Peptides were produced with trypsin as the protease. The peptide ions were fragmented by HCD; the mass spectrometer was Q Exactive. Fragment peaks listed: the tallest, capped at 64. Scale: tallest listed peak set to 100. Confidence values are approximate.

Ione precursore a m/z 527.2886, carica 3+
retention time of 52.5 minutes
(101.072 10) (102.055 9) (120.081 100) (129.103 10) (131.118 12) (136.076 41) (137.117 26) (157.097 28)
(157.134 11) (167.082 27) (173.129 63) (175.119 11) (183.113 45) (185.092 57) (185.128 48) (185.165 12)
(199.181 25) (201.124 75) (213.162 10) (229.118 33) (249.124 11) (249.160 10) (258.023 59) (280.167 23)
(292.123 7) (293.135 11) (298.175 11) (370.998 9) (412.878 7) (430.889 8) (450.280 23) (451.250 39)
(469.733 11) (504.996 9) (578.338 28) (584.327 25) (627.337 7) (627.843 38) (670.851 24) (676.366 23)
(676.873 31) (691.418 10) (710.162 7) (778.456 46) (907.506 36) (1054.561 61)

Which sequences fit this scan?
- LDPSIFESLQK[Label:13C(6)15N(2)]ER[Label:13C(6)15N(4)] (99%)

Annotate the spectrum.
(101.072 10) [imm. Q] (102.055 9) [imm. E] (120.081 100) [imm. F] (129.103 10) [?] (131.118 12) [?] (136.076 41) [?] (137.117 26) [?] (157.097 28) [PS-CO internal]
(157.134 11) [?] (167.082 27) [PS-H2O internal] (173.129 63) [?] (175.119 11) [?] (183.113 45) [?] (185.092 57) [PS internal] (185.128 48) [y1] (185.165 12) [?]
(199.181 25) [?] (201.124 75) [a2] (213.162 10) [?] (229.118 33) [b2] (249.124 11) [?] (249.160 10) [?] (258.023 59) [?] (280.167 23) [?]
(292.123 7) [?] (293.135 11) [?] (298.175 11) [a3] (370.998 9) [?] (412.878 7) [?] (430.889 8) [?] (450.280 23) [y3] (451.250 39) [y11^3+]
(469.733 11) [?] (504.996 9) [?] (578.338 28) [y4] (584.327 25) [y9^2+] (627.337 7) [?] (627.843 38) [y10^2+] (670.851 24) [?] (676.366 23) [y11^2+]
(676.873 31) [y11^2+ 13C] (691.418 10) [y5] (710.162 7) [?] (778.456 46) [y6] (907.506 36) [y7] (1054.561 61) [y8]